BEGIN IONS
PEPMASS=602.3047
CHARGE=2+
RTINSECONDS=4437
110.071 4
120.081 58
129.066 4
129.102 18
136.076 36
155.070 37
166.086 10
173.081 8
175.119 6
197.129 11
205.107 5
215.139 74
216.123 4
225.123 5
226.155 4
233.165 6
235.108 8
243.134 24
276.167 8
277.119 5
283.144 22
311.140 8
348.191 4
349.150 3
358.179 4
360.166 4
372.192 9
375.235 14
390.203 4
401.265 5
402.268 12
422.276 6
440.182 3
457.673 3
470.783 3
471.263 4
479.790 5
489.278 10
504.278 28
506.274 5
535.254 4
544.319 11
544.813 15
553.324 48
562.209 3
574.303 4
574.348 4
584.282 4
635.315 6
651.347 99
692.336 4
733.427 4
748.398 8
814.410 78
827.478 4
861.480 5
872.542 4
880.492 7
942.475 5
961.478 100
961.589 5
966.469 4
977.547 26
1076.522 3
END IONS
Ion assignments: y1+ +R = 175.119; y2+ +T = 276.167; y3+ +V = 375.235; y4+ +E = 504.278; y5+ +F = 651.347; y6+ +Y = 814.410; y7+ +F = 961.478; b2+ +EI = 243.134; b3+ +F = 390.203; b2-H2O+ = 225.123; b3-H2O+ = 372.192; b4-H2O+ = 535.254; a2+ = 215.139; internal FE = 277.119; internal FY-CO = 283.144; internal FY = 311.140; internal YFE = 440.182; imm(F) = 120.081; imm(Y) = 136.076
Best candidate: EIFYFEVTR (firm, 99%)
Modifications: none | Chemical formula: C58H82N12O16 | Explained intensity: 62% | From protein: Ras GTPase-activating protein 2 (RASA2, Q15283) | Location: 223-231 | Organism: Homo sapiens | Order taken from the database: E1-I2

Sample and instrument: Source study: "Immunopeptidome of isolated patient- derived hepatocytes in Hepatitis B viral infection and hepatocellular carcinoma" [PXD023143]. Sample species: Homo sapiens. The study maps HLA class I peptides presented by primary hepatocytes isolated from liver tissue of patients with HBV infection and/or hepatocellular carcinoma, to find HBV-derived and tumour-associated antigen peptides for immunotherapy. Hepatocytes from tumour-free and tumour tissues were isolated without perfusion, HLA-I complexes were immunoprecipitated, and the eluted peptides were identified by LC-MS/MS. Conditions of this sample: extract: HLA-I bound peptides (immunoprecipitation). There was no protease digestion in this experiment. Instrument: Orbitrap Fusion Lumos (fragmentation by HCD).